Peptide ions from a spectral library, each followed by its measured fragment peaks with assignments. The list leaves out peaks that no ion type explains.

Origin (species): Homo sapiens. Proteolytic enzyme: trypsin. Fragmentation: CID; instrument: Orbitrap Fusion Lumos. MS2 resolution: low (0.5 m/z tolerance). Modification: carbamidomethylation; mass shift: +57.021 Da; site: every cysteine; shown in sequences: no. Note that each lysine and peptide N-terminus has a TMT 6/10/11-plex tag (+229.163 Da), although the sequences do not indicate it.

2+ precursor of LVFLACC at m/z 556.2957
- 934.6: 2 (b6 13C)
- 933.6: 65 (b6)
- 774.6: 3 (b5 13C)
- 773.5: 100 (b5)
- 769.4: 3 (y6)
- 702.5: 40 (b4)
- 670.3: 11 (y5)
- 589.4: 10 (b3)
- 547.3: 8 (prec-H2O(2+))
- 523.2: 9 (y4)
- 442.3: 11 (b2)
- 410.2: 27 (y3)
- 339.1: 64 (y2)
- 321.1: 8 (y2-H2O)
- 179.1: 13 (y1)
Est. probability: 0.99